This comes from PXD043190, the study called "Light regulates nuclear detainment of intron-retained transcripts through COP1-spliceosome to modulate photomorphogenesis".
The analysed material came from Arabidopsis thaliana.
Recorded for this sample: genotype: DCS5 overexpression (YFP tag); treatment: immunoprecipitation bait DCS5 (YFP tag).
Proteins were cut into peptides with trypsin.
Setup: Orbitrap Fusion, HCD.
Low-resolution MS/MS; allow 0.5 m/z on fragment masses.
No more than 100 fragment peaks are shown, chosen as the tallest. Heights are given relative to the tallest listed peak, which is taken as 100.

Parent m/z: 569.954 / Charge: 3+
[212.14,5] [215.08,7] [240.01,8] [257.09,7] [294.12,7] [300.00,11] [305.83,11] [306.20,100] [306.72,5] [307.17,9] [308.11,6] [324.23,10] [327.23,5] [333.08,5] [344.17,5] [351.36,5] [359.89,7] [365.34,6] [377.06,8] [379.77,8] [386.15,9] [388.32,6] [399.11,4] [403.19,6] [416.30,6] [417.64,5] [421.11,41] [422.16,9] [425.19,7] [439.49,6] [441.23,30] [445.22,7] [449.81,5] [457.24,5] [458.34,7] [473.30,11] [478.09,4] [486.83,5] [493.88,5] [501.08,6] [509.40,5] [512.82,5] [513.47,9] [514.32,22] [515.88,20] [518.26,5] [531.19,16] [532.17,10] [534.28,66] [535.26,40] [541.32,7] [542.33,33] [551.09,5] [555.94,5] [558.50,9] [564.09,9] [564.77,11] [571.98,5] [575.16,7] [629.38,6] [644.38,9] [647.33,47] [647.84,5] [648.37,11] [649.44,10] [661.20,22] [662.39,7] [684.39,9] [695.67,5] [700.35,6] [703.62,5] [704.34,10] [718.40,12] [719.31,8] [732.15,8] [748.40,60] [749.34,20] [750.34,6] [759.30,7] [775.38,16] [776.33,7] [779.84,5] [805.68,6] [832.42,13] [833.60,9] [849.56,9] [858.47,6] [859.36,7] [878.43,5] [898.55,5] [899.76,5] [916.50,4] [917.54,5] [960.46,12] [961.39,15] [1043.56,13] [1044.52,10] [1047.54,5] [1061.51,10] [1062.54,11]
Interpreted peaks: 306.20 -> y2+ +MR | 421.11 -> y3+ +D | 534.28 -> y4+ +I | 647.33 -> y5+ +I | 324.23 -> y5++ | 748.40 -> y6+ +T | 1047.54 -> y10+ | 257.09 -> b2+ +KQ | 386.15 -> b3+ +E | 457.24 -> b4+ +A | 514.32 -> b5+ +G | 718.40 -> b7+ +FG | 775.38 -> b8+ +G | 388.32 -> b8++ | 832.42 -> b9+ +G | 960.46 -> b10+ +Q | 1061.51 -> b11+ +T | 531.19 -> b11++ | 403.19 -> y3-H2O+ | 629.38 -> y5-H2O+ | 858.47 -> y7-H2O+ | 700.35 -> b7-H2O+ | 644.38 -> b13++ or b6-NH3+ | 564.09 -> prec-H2O+++ | 422.16 -> y3+ isotope | 749.34 -> y6+ isotope | 776.33 -> b8+ isotope | 833.60 -> b9+ isotope
Assignment: KQEAGFGGGQTIIDMR, high, 99%
Modified residues: none
Formula: C72H118N22O24S
Intensity explained: 47%
Bond coverage: 13 of 15
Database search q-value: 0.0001
Neutral mass: 1706.840 Da